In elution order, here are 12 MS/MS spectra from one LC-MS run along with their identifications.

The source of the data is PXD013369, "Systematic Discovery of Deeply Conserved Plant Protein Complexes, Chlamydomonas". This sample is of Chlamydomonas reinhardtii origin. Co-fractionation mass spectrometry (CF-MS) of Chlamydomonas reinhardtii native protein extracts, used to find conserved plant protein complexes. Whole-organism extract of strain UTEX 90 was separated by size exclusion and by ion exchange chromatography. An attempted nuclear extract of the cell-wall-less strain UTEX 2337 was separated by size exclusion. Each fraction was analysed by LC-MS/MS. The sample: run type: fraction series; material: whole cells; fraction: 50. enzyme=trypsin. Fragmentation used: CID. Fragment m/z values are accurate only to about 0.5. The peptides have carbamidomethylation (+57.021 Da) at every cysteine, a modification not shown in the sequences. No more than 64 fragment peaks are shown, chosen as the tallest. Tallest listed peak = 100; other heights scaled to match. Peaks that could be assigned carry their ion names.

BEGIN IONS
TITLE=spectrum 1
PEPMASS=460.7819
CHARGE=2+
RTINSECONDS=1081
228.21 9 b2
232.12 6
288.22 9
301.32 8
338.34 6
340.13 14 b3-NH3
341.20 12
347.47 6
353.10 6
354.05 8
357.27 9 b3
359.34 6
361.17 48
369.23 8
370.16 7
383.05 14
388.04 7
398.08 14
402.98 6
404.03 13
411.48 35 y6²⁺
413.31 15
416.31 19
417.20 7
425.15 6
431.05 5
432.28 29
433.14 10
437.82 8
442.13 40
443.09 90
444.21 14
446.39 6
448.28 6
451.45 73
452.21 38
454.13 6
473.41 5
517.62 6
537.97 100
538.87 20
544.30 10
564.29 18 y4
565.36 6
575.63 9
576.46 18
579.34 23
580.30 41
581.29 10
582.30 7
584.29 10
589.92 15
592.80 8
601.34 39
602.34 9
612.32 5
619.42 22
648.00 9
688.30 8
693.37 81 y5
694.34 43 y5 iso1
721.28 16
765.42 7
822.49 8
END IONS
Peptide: VKEILYR, probability 0.95
Mods: none; Backbone bonds with an ion: 3 of 6; Residues the ladder does not order: I4-R7

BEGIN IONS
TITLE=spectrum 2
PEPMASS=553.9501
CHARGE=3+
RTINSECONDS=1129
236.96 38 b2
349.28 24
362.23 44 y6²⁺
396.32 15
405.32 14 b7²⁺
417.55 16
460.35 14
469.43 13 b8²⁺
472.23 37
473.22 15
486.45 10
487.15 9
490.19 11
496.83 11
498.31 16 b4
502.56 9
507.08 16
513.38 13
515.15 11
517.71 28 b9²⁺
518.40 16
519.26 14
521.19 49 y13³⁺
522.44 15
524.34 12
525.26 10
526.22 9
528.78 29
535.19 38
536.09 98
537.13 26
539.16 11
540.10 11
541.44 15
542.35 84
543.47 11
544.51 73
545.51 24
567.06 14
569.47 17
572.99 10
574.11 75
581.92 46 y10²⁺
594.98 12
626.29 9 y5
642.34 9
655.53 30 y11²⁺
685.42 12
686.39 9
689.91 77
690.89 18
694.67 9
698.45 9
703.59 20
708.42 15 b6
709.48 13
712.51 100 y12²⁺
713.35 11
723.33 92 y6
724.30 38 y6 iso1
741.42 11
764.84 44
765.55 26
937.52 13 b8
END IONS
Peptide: VHNFPLTQPGQHER, probability 0.99
Mods: none; Backbone bonds with an ion: 8 of 13; Residues the ladder does not order: P5-L6, G10-R14

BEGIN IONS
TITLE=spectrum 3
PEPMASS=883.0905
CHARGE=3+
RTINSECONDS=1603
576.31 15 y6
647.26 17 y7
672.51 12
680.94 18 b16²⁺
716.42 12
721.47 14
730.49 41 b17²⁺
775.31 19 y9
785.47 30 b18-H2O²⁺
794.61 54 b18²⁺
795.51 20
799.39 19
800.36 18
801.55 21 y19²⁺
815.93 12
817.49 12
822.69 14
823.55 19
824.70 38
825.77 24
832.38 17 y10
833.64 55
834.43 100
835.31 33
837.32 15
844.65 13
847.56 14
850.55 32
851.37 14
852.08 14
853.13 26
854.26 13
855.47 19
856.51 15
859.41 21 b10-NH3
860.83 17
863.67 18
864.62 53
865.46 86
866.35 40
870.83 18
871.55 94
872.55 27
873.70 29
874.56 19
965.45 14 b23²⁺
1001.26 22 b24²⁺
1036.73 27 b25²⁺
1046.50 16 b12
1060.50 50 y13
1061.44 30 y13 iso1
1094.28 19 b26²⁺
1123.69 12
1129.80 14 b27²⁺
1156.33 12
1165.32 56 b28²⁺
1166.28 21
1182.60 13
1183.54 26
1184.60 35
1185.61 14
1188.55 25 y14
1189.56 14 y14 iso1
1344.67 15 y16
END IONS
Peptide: QGGHAAPTGVAVGAEGVQGNGGGAADAASGR, probability 0.99
Mods: none; Backbone bonds with an ion: 13 of 30; Residues the ladder does not order: Q1-V12, G13-E15, G19-G21, S29-R31

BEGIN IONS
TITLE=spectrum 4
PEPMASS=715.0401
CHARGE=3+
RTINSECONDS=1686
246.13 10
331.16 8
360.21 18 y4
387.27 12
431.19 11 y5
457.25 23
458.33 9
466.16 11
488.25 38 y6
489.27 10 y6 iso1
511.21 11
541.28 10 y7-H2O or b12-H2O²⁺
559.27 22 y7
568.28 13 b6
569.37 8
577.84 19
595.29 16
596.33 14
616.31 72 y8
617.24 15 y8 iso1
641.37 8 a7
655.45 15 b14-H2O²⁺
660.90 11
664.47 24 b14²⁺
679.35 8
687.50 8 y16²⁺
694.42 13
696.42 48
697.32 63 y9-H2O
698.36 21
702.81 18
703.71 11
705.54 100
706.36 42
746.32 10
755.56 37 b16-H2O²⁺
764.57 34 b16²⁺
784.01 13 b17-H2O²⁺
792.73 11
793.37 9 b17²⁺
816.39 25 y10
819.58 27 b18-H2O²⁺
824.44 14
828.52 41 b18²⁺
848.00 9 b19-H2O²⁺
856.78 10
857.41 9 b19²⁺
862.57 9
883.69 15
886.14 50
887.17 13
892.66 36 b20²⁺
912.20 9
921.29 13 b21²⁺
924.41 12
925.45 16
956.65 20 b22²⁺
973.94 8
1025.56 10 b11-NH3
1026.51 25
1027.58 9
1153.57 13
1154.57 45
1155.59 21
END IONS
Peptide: KISPAATTNGTGDITVGAGAGAGR, probability 0.90
Mods: none; Backbone bonds with an ion: 10 of 23; Residues the ladder does not order: K1-A6, N9-I14, T15-V16, G23-R24

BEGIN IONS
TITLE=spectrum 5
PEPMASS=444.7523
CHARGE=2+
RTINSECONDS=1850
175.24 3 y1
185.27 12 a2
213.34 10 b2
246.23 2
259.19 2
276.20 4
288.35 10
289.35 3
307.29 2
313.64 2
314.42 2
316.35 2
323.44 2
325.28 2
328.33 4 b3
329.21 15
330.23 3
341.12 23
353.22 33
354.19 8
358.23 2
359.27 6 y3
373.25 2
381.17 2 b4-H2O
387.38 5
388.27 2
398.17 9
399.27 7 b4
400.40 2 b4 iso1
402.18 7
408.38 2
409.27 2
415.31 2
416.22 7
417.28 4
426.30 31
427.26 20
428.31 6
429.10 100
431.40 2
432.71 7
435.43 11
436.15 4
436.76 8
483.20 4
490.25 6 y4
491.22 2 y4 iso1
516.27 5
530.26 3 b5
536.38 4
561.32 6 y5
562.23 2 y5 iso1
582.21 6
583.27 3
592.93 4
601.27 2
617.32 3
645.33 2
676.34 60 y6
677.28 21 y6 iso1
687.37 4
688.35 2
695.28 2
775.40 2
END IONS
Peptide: LVDAMIAR, probability 0.99
Mods: none; Backbone bonds with an ion: 5 of 7; Residues the ladder does not order: L1-V2, I6-A7

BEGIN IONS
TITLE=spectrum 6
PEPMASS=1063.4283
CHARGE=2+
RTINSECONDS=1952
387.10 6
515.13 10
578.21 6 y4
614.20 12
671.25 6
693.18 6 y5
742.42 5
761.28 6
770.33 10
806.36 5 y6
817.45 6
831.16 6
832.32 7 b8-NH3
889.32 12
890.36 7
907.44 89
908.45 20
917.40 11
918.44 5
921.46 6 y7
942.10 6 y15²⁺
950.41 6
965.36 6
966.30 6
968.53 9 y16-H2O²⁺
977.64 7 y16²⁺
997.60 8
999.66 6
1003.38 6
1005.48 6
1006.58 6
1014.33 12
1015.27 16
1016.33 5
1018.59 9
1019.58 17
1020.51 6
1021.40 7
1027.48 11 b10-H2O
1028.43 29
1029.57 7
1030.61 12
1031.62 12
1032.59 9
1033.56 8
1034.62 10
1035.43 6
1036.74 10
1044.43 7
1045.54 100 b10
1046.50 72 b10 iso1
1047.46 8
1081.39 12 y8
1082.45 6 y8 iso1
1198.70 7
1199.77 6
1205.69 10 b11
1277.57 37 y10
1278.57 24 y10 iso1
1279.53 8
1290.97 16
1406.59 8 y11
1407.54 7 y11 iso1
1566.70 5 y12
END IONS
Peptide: ATATNTCEPVCDLDQCDR, probability 0.99
Mods: only the fixed ones; Backbone bonds with an ion: 10 of 17; Residues the ladder does not order: A1-T2, T4-T6, P9-V10, Q15-R18

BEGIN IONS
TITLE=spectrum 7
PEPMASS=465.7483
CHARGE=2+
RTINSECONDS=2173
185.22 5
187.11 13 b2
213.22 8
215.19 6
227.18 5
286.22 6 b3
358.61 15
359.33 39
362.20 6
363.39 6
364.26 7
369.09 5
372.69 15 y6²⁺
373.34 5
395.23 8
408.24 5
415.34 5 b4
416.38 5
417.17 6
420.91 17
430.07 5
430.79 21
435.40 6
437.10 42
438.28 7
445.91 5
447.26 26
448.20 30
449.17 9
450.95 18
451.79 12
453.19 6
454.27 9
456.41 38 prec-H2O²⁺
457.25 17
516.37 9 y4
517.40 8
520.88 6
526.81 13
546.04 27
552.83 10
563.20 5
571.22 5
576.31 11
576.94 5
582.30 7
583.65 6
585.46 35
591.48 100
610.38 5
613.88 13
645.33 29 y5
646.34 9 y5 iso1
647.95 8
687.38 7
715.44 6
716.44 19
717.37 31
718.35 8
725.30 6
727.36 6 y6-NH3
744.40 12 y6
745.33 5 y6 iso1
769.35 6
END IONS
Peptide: DAVEELVR, probability 0.90
Mods: none; Backbone bonds with an ion: 3 of 7; Residues the ladder does not order: D1-A2, E5-R8

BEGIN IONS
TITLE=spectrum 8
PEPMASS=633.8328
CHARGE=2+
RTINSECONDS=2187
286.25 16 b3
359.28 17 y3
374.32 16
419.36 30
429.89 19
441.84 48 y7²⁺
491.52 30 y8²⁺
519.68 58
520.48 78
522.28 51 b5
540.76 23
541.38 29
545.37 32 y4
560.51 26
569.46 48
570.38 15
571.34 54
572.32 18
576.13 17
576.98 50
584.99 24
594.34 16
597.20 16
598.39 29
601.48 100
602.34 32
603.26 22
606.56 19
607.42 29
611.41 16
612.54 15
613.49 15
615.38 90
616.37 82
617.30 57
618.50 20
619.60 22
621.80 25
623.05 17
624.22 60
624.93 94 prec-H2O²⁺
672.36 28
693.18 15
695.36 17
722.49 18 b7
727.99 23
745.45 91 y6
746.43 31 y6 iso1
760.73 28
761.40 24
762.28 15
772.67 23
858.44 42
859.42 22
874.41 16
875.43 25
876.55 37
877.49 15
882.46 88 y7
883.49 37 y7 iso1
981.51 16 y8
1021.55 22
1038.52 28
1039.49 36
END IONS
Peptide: GEVVHLSWSPR, probability 0.99
Mods: none; Backbone bonds with an ion: 5 of 10; Residues the ladder does not order: G1-V3, L6-S7, S9-R11

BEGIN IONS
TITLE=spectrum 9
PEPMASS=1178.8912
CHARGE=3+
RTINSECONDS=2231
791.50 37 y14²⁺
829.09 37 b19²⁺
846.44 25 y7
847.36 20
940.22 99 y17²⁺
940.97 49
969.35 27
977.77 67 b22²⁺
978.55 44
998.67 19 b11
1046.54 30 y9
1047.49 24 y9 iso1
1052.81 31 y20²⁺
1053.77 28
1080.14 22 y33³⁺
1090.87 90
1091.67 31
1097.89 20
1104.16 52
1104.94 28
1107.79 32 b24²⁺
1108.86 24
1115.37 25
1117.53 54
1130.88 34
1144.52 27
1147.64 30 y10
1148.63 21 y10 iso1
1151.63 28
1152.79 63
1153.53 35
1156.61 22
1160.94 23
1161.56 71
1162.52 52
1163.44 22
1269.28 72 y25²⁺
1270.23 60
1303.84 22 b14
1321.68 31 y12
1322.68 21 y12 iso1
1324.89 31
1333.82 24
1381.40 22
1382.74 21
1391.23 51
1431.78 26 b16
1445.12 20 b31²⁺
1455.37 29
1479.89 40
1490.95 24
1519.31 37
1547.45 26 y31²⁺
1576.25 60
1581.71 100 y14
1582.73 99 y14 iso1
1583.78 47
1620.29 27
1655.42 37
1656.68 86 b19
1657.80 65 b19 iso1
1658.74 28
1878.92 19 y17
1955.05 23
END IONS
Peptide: LLASGGGAQDQPHAGAGPAPAEPYSSTAEAQEDVER, probability 0.90
Mods: none; Backbone bonds with an ion: 12 of 35; Residues the ladder does not order: L1-A3, S4-G5, G6-Q11, P12-A14, G15-A16, G17-A19, P20-E22, P23-Y24, A28-E29, A30-Q31, E32-R36

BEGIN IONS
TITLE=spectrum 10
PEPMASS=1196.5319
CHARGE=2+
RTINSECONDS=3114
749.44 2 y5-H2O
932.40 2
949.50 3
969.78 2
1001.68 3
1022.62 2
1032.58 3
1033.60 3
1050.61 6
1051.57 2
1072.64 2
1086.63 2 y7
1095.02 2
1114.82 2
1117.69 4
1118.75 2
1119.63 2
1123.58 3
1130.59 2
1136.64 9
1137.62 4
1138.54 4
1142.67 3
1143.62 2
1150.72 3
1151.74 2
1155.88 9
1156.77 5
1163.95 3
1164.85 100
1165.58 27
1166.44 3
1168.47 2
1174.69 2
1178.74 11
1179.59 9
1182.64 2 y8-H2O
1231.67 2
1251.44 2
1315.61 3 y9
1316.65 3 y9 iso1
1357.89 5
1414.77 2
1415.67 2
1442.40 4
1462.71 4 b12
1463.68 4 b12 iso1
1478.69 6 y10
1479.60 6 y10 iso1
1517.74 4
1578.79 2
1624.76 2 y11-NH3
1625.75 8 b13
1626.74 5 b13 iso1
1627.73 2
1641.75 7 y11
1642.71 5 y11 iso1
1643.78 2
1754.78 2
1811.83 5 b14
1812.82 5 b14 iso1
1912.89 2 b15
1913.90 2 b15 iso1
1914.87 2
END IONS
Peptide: FGSVSCLYYDNRYWTM(ox)WK, probability 0.90
Mods: oxidation on M16; Backbone bonds with an ion: 8 of 17; Residues the ladder does not order: F1-L7, D10-N11, M16-K18

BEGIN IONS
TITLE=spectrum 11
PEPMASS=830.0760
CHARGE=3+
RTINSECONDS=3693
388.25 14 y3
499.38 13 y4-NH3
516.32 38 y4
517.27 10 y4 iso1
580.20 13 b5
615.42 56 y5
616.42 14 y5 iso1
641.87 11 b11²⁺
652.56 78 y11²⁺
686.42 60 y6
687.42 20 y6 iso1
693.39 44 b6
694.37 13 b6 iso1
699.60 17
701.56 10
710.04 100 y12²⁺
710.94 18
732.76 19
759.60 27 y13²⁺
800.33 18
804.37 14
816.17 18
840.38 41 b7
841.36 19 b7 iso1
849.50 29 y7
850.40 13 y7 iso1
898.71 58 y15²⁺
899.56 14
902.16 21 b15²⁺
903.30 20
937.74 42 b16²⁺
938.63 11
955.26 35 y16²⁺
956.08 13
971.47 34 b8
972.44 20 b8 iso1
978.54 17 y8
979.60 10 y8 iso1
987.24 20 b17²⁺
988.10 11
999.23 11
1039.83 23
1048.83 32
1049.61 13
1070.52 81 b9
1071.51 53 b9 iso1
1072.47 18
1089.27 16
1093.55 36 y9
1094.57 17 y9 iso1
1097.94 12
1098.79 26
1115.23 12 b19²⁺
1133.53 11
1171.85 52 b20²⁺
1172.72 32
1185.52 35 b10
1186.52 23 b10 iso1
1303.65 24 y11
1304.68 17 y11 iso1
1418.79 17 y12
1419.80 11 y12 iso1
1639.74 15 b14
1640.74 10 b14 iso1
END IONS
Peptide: MGYEVLFMVDPIDEYAVQQLK, probability 0.99
Mods: none; Backbone bonds with an ion: 16 of 20; Residues the ladder does not order: M1-V5

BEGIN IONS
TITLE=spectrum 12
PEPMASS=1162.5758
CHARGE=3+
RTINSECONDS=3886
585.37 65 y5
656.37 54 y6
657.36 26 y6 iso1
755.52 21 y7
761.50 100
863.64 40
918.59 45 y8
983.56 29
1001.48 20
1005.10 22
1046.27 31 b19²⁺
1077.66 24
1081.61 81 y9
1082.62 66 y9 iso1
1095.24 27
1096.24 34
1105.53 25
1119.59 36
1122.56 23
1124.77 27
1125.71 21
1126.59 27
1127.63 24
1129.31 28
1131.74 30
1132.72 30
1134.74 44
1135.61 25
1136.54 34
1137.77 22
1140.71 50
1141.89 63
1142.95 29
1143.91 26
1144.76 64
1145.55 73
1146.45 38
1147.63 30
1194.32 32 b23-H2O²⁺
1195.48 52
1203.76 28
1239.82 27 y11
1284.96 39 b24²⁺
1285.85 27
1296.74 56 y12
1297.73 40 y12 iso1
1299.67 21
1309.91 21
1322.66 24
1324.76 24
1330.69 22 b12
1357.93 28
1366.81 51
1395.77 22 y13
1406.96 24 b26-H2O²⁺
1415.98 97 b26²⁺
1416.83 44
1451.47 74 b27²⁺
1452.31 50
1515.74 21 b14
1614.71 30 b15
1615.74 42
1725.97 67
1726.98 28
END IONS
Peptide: ATDFGLSSFFQEGQVFTDIVGSAYYVAPEVLK, probability 0.90
Mods: none; Backbone bonds with an ion: 11 of 31; Residues the ladder does not order: A1-E12, G13-Q14, F16-I19, S22-A23, P28-K32